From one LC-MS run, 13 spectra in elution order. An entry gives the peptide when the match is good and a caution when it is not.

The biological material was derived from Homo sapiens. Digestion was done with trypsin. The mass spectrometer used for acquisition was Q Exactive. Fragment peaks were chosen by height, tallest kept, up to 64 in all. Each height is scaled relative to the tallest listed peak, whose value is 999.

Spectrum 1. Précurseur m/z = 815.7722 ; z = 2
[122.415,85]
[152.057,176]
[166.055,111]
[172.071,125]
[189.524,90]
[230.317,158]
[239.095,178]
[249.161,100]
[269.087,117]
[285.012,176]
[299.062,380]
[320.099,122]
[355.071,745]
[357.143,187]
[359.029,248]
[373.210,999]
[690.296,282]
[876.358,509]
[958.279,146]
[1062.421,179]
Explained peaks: 373.210 -> y3 | 690.296 -> y6 | 876.358 -> y8 | 1062.421 -> y10 | 172.071 -> b2 | 269.087 -> b3-H2O
Call: GNDS[Phospho]DGEGESDDPEK
Certainty: 90%
Organism: Homo sapiens

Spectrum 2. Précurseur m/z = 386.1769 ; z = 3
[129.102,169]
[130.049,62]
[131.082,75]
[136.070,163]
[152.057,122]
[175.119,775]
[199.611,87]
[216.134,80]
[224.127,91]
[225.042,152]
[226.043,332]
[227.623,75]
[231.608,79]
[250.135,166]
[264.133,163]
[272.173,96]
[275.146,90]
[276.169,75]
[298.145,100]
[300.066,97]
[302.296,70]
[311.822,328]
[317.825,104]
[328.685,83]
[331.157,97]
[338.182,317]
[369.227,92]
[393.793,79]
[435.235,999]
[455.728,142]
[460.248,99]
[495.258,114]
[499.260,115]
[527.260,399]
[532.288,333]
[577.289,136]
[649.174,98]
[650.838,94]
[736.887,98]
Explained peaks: 175.119 -> y1 | 338.182 -> y2 | 435.235 -> y3 | 532.288 -> y4 | 495.258 -> y8++ | 199.611 -> b4-H3PO4++ | 527.260 -> b5-H3PO4 | 264.133 -> b5-H3PO4++
Call: S[Phospho]ATREPPYR
Certainty: 90%
Not ruled out: SAT[Phospho]REPPYR, probability 5%
Same sequence; the site is what is uncertain.
Organism: Homo sapiens

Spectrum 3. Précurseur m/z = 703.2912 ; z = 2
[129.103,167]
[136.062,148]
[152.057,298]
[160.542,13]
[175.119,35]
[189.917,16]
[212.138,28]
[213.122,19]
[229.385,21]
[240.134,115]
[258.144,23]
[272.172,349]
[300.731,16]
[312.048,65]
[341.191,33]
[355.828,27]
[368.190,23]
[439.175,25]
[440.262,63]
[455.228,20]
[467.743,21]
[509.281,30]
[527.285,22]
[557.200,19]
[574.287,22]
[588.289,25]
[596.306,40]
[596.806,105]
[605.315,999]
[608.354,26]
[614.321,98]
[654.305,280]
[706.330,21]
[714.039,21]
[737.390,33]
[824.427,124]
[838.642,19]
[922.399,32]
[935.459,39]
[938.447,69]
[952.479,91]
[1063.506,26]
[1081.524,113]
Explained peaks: 175.119 -> y1 | 272.172 -> y2 | 439.175 -> y3 | 258.144 -> b2 | 341.191 -> y3-H3PO4 | 440.262 -> y4-H3PO4 | 706.330 -> y6-H3PO4 | 922.399 -> y8-H3PO4 | 240.134 -> b2-H2O | 368.190 -> b3-H2O | 455.228 -> b4-H2O | 654.305 -> precursor-H3PO4++
Call: KEQSEVS[Phospho]VS[Phospho]PR
Certainty: 50%
Not ruled out: KEQS[Phospho]EVSVS[Phospho]PR, probability 45%
Same sequence; the site is what is uncertain.
Organism: Homo sapiens

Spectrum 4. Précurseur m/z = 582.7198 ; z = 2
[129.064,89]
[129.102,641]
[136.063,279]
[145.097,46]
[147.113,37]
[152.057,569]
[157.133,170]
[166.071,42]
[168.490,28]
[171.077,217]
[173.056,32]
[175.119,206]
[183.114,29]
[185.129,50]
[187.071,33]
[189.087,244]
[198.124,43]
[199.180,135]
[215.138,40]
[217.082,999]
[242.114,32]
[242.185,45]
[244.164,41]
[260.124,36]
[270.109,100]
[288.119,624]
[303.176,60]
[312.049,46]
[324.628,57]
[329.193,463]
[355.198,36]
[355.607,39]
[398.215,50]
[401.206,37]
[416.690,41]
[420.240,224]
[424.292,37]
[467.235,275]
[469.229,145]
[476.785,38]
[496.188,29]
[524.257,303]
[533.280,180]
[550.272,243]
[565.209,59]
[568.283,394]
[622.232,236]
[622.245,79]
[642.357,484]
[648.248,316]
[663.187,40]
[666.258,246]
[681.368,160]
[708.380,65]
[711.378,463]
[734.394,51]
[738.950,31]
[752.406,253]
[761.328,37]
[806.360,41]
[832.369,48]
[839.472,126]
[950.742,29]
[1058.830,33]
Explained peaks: 175.119 -> y1 | 329.193 -> y3 | 496.188 -> y4 | 663.187 -> y5 | 217.082 -> b2 | 288.119 -> b3 | 401.206 -> b4 | 398.215 -> y4-H3PO4 | 565.209 -> y5-H3PO4 | 666.258 -> y6-H3PO4 | 270.109 -> b3-H2O | 189.087 -> a2 | 260.124 -> a3
Call: TDALTS[Phospho]S[Phospho]PGR
Certainty: 95%
Organism: Homo sapiens

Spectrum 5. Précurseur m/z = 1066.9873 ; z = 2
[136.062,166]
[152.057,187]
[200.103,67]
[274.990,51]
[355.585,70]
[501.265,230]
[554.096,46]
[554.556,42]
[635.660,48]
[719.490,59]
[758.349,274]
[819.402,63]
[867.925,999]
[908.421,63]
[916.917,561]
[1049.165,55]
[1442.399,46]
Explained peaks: 501.265 -> y4 | 758.349 -> y6 | 916.917 -> y17++ | 200.103 -> b2 | 819.402 -> y16-H3PO4++ | 867.925 -> y17-H3PO4++ | 908.421 -> y17-NH3++
Call: AQTPPGPSLSGSKS[Phospho]PC[Carbamidomethyl]PQEK
Certainty: 55%
Not ruled out: AQTPPGPSLSGS[Phospho]KSPC[Carbamidomethyl]PQEK, probability 10%; AQTPPGPSLS[Phospho]GSKSPC[Carbamidomethyl]PQEK, probability 10%; AQTPPGPS[Phospho]LSGSKSPC[Carbamidomethyl]PQEK, probability 10%
Same sequence; the site is what is uncertain.
Organism: Homo sapiens

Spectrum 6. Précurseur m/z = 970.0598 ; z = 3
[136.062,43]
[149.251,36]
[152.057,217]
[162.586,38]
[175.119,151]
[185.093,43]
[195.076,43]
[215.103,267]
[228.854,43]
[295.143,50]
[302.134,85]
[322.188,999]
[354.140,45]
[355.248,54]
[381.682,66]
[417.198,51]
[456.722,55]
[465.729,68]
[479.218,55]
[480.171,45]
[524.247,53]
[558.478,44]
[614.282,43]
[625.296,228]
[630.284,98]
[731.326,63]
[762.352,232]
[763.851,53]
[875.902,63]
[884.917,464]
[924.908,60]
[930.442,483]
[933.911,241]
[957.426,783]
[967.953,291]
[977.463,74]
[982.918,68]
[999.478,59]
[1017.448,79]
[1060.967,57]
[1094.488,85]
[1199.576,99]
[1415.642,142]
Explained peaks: 175.119 -> y1 | 322.188 -> y2 | 524.247 -> y4 | 625.296 -> y5 | 762.352 -> y6 | 381.682 -> y6++ | 417.198 -> y7++ | 930.442 -> y8 | 465.729 -> y8++ | 933.911 -> y16++ | 215.103 -> b2 | 302.134 -> b3 | 456.722 -> y8-H2O++ | 999.478 -> y9-H3PO4 | 1199.576 -> y11-H3PO4 | 1415.642 -> y13-H3PO4 | 884.917 -> y16-H3PO4++ | 924.908 -> y16-H2O++ | 185.093 -> internal SP
Call: VDSSTNSSPS[Phospho]PQQSESLS[Phospho]PAHTSDFR
Certainty: 35%
Not ruled out: VDSSTNSS[Phospho]PSPQQSESLS[Phospho]PAHTSDFR, probability 30%; VDSSTNS[Phospho]SPSPQQSESLS[Phospho]PAHTSDFR, probability 10%; VDSS[Phospho]TNSSPSPQQSESLS[Phospho]PAHTSDFR, probability 10%
Same sequence; the site is what is uncertain.
Organism: Homo sapiens

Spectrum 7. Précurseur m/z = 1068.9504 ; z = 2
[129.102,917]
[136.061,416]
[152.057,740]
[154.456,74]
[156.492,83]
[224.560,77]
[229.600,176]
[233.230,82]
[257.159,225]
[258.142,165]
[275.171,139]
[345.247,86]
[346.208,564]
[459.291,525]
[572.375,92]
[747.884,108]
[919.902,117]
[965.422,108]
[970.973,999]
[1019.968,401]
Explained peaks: 275.171 -> y2 | 346.208 -> y3 | 459.291 -> y4 | 572.375 -> y5 | 129.102 -> y1-H2O | 257.159 -> y2-H2O | 258.142 -> y2-NH3 | 919.902 -> y15-H3PO4++ | 1019.968 -> precursor-H3PO4++
Call: SLKES[Phospho]EQES[Phospho]EEEILAQK
Certainty: 60%
Not ruled out: S[Phospho]LKESEQES[Phospho]EEEILAQK, probability 20%; S[Phospho]LKES[Phospho]EQESEEEILAQK, probability 10%
Same sequence; the site is what is uncertain.
Organism: Homo sapiens

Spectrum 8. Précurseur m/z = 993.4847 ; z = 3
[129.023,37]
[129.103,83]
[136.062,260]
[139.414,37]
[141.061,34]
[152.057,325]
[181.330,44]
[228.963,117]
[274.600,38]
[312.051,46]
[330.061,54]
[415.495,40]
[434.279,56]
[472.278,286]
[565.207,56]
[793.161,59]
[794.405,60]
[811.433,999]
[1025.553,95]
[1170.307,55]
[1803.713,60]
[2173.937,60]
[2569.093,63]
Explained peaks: 472.278 -> y4 | 811.433 -> y7 | 1025.553 -> y9 | 129.103 -> y1-H2O | 794.405 -> y7-NH3
Call: LKGQVSQETLSEEAS[Phospho]SQATLPNQPVEK
Certainty: 15%
Not ruled out: LKGQVS[Phospho]QETLSEEASSQATLPNQPVEK, probability 15%; LKGQVSQETLS[Phospho]EEASSQATLPNQPVEK, probability 15%; LKGQVSQET[Phospho]LSEEASSQATLPNQPVEK, probability 10%
Same sequence; the site is what is uncertain.

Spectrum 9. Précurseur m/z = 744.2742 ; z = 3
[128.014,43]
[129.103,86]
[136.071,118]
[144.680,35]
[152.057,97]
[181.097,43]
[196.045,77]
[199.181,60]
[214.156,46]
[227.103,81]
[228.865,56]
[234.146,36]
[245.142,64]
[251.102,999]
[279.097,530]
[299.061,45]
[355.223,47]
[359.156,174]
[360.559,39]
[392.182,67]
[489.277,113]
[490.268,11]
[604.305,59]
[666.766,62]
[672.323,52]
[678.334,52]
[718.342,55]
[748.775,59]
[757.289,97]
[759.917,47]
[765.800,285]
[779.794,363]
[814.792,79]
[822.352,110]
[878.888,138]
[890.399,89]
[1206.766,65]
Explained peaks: 489.277 -> y4 | 245.142 -> y4++ | 604.305 -> y5 | 718.342 -> y6 | 890.399 -> y8 | 279.097 -> b2 | 392.182 -> b3 | 129.103 -> y1-H2O | 666.766 -> y12-H3PO4++ | 814.792 -> y14-H3PO4++ | 251.102 -> a2
Call: DYLLS[Phospho]ES[Phospho]EDEGDNDGERK
Certainty: 90%
Organism: Homo sapiens

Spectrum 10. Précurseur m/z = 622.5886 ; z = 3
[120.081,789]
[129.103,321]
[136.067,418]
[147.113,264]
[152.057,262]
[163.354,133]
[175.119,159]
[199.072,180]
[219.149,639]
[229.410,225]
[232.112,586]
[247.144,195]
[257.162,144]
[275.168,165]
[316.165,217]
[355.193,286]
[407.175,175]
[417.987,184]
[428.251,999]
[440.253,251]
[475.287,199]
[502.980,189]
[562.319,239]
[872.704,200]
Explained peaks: 147.113 -> y1 | 275.168 -> y2 | 475.287 -> y4 | 562.319 -> y5 | 247.144 -> b2 | 407.175 -> b3 | 129.103 -> y1-H2O | 257.162 -> y2-H2O | 219.149 -> a2 | 120.081 -> imm(F)
Call: VFC[Carbamidomethyl]VEEEDS[Phospho]ESSLQK
Certainty: 90%
Organism: Homo sapiens

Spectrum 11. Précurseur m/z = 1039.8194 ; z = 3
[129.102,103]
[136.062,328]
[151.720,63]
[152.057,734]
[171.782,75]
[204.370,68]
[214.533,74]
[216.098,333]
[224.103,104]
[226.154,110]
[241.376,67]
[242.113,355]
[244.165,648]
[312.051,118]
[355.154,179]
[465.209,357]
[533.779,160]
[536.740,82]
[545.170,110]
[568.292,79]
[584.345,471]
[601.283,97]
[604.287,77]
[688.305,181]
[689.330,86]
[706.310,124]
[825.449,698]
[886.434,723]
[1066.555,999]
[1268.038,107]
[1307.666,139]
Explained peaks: 244.165 -> y2 | 584.345 -> y6 | 825.449 -> y9 | 1066.555 -> y12 | 533.779 -> y12++ | 1307.666 -> y15 | 216.098 -> b2 | 129.102 -> y1-H2O | 226.154 -> y2-H2O | 568.292 -> y13-H2O++ | 886.434 -> y21-H3PO4++ | 224.103 -> internal PGS-H2O | 242.113 -> internal PGS
Call: TNLTSQSSTTNLPGSPGS[Phospho]PGSPGSPGSPGSVPK
Certainty: 30%
Not ruled out: TNLTSQSSTTNLPGS[Phospho]PGSPGSPGSPGSPGSVPK, probability 25%
Same sequence; the site is what is uncertain.

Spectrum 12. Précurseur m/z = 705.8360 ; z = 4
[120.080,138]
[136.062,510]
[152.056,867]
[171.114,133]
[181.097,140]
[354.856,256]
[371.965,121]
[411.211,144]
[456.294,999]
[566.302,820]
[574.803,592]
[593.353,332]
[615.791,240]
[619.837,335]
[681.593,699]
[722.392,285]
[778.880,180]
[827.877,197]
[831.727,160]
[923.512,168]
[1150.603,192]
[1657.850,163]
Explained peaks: 456.294 -> y4 | 593.353 -> y5 | 722.392 -> y6 | 574.803 -> y10++ | 566.302 -> y10-NH3++ | 411.211 -> b4-H3PO4 | 827.877 -> b14-H2O++ | 120.080 -> imm(F)
Call: RGS[Phospho]QPSTPRLS[Phospho]PTFPESIEHPLAR
Certainty: 30%
Not ruled out: RGS[Phospho]QPST[Phospho]PRLSPTFPESIEHPLAR, probability 10%; RGS[Phospho]QPS[Phospho]TPRLSPTFPESIEHPLAR, probability 5%
Same sequence; the site is what is uncertain.

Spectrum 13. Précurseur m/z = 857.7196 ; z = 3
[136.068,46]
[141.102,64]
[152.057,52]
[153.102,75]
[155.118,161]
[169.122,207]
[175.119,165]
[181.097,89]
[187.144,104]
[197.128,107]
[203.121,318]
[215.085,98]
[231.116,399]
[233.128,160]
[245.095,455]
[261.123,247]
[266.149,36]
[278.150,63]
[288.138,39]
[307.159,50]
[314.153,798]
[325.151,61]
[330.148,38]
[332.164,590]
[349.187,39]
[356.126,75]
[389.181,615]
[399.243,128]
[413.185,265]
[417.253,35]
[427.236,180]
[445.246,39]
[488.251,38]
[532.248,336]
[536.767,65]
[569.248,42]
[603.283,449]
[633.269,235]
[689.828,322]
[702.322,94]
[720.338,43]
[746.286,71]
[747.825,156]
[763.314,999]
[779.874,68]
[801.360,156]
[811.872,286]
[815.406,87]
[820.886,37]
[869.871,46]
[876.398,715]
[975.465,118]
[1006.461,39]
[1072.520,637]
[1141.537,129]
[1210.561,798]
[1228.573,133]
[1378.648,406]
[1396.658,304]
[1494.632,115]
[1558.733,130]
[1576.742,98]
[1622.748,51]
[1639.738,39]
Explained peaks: 175.119 -> y1 | 532.248 -> y5 | 603.283 -> y6 | 763.314 -> y7 | 876.398 -> y8 | 975.465 -> y9 | 1072.520 -> y10 | 536.767 -> y10++ | 1494.632 -> y14 | 747.825 -> y14++ | 869.871 -> y16++ | 231.116 -> b2 | 332.164 -> b3 | 445.246 -> b4 | 746.286 -> y7-NH3 | 1141.537 -> y11-H3PO4 | 1396.658 -> y14-H3PO4 | 820.886 -> y16-H3PO4++ | 314.153 -> b3-H2O | 427.236 -> b4-H2O | 815.406 -> b7-H2O | 1228.573 -> b11-NH3 | 203.121 -> a2 | 417.253 -> a4 | 197.128 -> internal PV | 233.128 -> internal PY-CO | 245.095 -> internal PM[Oxidation] | 261.123 -> internal PY | 389.181 -> internal PYQ | 413.185 -> internal PM[Oxidation]PA | 633.269 -> internal PYQPM[Oxidation]
Call: VMTIPYQPM[Oxidation]PASS[Phospho]PVIC[Carbamidomethyl]AGGQDR
Certainty: 95%
Organism: Homo sapiens